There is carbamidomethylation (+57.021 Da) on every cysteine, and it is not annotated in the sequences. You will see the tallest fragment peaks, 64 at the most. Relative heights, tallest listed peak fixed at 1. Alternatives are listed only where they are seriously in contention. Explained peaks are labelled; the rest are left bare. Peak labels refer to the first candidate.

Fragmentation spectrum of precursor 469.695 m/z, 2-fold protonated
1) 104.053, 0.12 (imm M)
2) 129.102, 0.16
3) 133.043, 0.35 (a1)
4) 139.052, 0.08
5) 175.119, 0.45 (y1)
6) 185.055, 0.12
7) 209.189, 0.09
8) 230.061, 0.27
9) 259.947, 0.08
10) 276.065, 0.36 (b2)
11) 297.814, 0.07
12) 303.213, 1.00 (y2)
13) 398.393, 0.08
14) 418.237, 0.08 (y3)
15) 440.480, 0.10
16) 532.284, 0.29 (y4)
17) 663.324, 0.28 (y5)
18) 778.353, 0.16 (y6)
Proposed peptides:
#1 CDMNDKR (almost certain)
Modifications: only the fixed ones
Intensity explained: 75%
Protein's organism: Homo sapiens
Order not fixed by the main ion series: none

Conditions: Biological source: Homo sapiens. Recorded for this sample: run type: fraction series; material: kidney cortex biopsy, pooled; fraction: gel slice 20. The protein sample was treated with trypsin for digestion. The instrument was Q Exactive HF.